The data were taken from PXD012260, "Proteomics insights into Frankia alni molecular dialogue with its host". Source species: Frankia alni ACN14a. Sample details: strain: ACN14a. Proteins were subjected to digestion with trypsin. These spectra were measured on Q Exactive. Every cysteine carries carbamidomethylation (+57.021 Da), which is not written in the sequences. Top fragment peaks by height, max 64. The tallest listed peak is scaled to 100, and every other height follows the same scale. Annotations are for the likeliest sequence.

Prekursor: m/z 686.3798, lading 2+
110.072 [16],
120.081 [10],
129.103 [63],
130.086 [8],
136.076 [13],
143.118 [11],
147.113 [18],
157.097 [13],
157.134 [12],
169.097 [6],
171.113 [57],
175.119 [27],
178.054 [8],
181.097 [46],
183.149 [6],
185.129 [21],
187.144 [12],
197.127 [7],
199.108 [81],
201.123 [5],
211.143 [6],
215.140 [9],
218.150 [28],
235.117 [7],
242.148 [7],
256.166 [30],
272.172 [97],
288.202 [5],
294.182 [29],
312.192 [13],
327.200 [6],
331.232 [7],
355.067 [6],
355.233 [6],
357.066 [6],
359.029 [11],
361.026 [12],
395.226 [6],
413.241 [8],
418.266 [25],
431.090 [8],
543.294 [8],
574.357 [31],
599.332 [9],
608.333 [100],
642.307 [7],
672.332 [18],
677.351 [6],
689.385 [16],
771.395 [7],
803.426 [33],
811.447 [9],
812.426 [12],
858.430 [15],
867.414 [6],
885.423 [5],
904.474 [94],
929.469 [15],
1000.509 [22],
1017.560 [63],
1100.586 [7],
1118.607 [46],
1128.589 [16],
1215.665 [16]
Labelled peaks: y_1 at 147.113 | y_2 at 218.150 | y_3 at 331.232 | y_4 at 418.266 | y_6 at 574.357 | y_7 at 689.385 | y_8 at 803.426 | y_9 at 904.474 | y_10 at 1017.560 | y_11 at 1118.607 | y_12 at 1215.665 | y_12²⁺ at 608.333 | b_2 at 157.097 | y_1-NH3 at 130.086 | y_2-NH3 at 201.123 | y_11-H2O at 1100.586 | y_12-H2O²⁺ at 599.332 | a_2 at 129.103 | IA-CO internal at 157.134 | PT-CO internal at 171.113 | PT-H2O internal at 181.097 | IA internal at 185.129 | TI-CO internal at 187.144 | VP internal at 197.127 | PT internal at 199.108 | TI internal at 215.140 | PTI-H2O internal at 294.182 | PTI internal at 312.192 | PTIT internal at 413.241 | PTITND internal at 642.307
Best match: GVPTITNDGVSIAK, near certain
Modifications: none
Calculated mass: 1370.7405 Da
Mass error: +3.3 ppm
Share of listed intensity explained: 66%
Bonds covered: 11 of 13
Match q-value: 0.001
Precursor neutral mass: 1370.745 Da
Termini: one end was not made by the enzyme